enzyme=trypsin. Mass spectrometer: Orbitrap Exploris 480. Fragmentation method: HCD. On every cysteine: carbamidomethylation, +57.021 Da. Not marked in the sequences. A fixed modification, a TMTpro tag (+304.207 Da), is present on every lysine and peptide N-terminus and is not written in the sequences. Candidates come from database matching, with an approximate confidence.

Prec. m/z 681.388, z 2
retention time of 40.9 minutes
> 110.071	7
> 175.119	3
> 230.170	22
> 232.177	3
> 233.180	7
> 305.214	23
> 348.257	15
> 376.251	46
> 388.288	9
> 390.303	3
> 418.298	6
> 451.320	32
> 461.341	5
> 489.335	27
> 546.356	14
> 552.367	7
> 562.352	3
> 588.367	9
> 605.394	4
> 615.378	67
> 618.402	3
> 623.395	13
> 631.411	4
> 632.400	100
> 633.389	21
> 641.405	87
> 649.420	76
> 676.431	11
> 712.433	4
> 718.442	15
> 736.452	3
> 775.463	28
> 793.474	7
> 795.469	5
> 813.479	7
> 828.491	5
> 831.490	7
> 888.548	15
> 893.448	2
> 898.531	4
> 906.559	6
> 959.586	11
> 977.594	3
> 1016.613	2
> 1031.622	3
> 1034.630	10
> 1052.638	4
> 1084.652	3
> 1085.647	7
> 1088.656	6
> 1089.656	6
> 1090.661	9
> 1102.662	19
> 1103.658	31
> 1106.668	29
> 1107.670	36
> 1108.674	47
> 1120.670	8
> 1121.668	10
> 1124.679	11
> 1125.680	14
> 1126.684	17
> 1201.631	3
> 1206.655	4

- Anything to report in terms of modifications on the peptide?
  Yes; phosphorylation on S4.

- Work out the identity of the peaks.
  y1 at 451.32 | y2 at 552.37 | y3 at 649.42 | b1 at 376.25 | b2 at 489.34 | b3 at 546.36 | y3-18 at 631.41 | y4-98 at 718.44 | y5-98 at 775.46 | y6-98 at 888.55 | b4-98 at 615.38 | b5-98 at 712.43 | b6-98 at 813.48 | b6-18 at 893.45 | a1 at 348.26 | a2 at 461.34 | precursor-98^2 at 632.40 | intact tag at 305.21

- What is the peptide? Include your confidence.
  ALGS[+79.9663]PTK
Confidence: confident, 99%

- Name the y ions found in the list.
  y1, y2 and y3.

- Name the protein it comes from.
  N-acetylneuraminate-9-phosphate synthase (NANS, Q9NR45), residues 272 to 278.

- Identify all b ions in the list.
  b1, b2 and b3.